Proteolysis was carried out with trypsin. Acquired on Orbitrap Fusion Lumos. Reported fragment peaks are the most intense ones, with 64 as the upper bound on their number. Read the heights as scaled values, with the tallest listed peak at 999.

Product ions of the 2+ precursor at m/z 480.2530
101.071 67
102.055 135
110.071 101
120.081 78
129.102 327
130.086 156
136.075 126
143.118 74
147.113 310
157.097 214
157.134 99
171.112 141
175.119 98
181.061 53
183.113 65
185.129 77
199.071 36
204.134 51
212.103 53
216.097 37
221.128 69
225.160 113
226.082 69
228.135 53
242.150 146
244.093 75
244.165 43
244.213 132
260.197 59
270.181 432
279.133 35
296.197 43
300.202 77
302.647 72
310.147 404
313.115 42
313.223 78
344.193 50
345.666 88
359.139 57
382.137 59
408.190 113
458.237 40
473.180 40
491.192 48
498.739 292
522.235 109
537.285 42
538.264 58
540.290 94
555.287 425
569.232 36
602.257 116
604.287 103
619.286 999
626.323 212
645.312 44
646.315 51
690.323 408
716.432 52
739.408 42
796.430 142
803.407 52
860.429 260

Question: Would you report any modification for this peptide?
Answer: Yes. Modification(s): oxidation on M7.

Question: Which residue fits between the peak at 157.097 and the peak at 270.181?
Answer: Taking the difference yields 113.084, in agreement with leucine or isoleucine (L/I), residue mass 113.084.

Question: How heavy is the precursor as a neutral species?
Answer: Taking the proton mass 1.00728 off the m/z and then multiplying by 2 gives 958.491 Da.

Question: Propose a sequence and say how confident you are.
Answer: VGLAPNM(ox)NK - 0.99

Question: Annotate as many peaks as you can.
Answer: y1+ 147.11, y3+ 408.19, y4+ 522.24, y5+ 619.29, y5++ 310.15, y6+ 690.32, y6++ 345.67, y7+ 803.41, y8+ 860.43, b2+ 157.10, b3+ 270.18, y1-NH3+ 130.09, y3-CH4SO+ 344.19, y4-CH4SO+ 458.24, y5-CH4SO+ 555.29, y5-NH3+ 602.26, y6-CH4SO+ 626.32, y7-CH4SO+ 739.41, y8-CH4SO+ 796.43, a2+ 129.10, internal GL-CO 143.12, internal LA-CO 157.13, internal GL 171.11, internal LA 185.13, internal PN 212.10, internal GLA 242.15, internal PNM(ox) 359.14, internal PNM(ox)N 473.18

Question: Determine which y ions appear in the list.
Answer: y1, y3, y4, y5, y6, y7 and y8.

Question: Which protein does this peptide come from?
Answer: Uncharacterized protein (EHI_135800, C4M969), residues 7 to 15.

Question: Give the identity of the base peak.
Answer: At m/z 619.286: y5+, corresponding to the last 5 residues (PNMNK), charge 1+.